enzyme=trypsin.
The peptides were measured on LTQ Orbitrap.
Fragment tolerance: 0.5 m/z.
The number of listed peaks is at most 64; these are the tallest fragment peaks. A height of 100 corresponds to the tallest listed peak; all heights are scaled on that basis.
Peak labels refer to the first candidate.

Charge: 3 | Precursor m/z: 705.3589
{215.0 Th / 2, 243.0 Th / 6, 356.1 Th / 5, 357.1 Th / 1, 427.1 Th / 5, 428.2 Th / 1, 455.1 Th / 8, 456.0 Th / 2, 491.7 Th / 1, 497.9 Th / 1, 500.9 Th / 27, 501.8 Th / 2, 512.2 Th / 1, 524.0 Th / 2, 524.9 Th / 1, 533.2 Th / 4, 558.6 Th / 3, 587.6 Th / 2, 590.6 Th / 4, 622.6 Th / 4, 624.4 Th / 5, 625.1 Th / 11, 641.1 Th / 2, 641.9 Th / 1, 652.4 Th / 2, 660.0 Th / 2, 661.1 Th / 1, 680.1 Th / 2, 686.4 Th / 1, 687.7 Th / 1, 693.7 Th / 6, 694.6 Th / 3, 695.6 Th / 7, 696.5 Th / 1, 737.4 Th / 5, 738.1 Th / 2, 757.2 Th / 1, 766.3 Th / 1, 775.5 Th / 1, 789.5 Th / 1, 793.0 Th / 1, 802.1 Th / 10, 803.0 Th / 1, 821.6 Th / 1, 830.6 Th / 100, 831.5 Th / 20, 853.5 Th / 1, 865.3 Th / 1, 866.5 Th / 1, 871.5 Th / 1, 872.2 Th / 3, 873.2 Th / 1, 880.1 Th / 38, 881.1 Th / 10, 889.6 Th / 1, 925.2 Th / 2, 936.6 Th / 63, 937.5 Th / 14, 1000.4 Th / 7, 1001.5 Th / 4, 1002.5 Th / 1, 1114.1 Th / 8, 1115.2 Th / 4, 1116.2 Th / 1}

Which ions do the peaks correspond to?
243.0 b2; 356.1 b3; 357.1 b3 iso1; 455.1 b4; 456.0 b4 iso1; 500.9 y10^2+; 625.1 y19^3+; 737.4 y15^2+; 802.1 y16^2+; 830.6 y17^2+; 880.1 y18^2+; 936.6 y19^2+; 1000.4 y10; 1001.5 y10 iso1

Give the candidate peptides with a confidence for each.
LELVGEDDAGDPKTGTAVAQK
Estimated confidence: very high

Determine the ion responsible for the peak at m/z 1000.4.
The peak at m/z 1000.4 comes from y10, that is, the last 10 residues (PKTGTAVAQK), charge 1+.

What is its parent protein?
Branched-chain amino acid ABC transporter substrate-binding protein (C0Q88_17500, A0A2N4TNV7, Ralstonia pickettii), residues 96 to 116; it is shared, with other genes numbering 2.

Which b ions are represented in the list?
b2, b3 and b4.

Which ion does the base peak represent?
For m/z 830.6, the assignment is y17^2+: the last 17 residues (GEDDAGDPKTGTAVAQK), charge 2+.